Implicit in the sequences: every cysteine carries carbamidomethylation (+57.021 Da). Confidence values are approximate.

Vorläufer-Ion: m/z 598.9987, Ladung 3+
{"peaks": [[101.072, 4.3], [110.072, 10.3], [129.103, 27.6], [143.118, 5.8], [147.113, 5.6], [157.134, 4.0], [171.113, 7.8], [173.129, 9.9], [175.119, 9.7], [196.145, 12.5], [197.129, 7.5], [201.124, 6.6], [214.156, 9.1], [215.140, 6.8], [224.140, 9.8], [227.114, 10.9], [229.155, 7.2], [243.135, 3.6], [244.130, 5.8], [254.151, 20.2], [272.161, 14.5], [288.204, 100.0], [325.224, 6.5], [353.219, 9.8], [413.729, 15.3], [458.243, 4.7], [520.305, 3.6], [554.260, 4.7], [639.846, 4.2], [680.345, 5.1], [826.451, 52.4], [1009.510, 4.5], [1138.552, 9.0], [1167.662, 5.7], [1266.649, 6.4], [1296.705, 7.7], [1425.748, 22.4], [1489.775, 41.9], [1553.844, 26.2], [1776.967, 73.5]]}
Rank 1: QLKEEQGLVRNPDLR
Assignment confidence: 0.99
Modifications: none
Chemical formula: C76H131N25O25
Calculated monoisotopic mass: 1793.9748 Da
Mass error: -0.3 ppm
Explained intensity: 44%
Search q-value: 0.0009
From protein: rRNA-processing protein UTP23 homolog (Utp23, Q9CX11)
Location: 177-191
Protein's organism: Mus musculus
Neutral mass: 1793.974 Da
Order not fixed by the main ion series: Q1-L2, G7-D13
Peak labels: y2 at 288.20 | b13-18 at 1489.78 | y13 at 1553.84 | y12 at 1425.75 | b2-18 at 224.14 | b3-17 at 353.22 | y1 at 175.12 | a2 at 214.16 | int GL at 171.11 | y11 at 1296.71 | int GL-28 at 143.12 | y10 at 1167.66 | a1 at 101.07 | b11-17^2 at 639.85 | y9^2 at 520.31

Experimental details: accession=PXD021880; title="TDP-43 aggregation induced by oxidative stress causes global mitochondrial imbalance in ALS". Source organism: Mus musculus. The peptides result from digestion with trypsin. Spectra from Q Exactive HF. Processing: isotope clusters collapsed and converted to charge 1; other peaks left as measured.